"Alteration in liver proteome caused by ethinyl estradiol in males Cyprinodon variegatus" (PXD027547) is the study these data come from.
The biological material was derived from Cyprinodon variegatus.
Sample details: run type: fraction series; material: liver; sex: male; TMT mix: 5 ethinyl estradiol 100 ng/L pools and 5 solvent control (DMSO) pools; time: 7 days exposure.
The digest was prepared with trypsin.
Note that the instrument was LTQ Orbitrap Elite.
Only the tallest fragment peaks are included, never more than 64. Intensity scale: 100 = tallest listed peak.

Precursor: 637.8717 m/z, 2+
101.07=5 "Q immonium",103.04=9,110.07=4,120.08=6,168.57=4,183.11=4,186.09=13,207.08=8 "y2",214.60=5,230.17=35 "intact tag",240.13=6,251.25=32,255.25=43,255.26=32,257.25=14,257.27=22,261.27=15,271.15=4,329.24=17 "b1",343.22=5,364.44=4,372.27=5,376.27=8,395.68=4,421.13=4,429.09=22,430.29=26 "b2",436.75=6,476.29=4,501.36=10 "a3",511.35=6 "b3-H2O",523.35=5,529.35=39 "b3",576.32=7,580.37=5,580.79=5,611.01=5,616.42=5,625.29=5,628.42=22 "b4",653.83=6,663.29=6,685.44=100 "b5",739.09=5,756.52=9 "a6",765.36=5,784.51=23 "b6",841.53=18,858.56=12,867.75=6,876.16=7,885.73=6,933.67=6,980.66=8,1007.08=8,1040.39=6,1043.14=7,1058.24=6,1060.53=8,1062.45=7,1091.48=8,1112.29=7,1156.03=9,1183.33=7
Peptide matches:
* [TMT6plex]-VTVVGVGQVGM, confident, 99%
PTMs: a TMT 6/10/11-plex tag on the N-terminus | Precursor error: +1.7 ppm | Explained intensity: 39% | Bonds covered: 7 of 10 | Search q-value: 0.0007 | Termini: one end was not made by the enzyme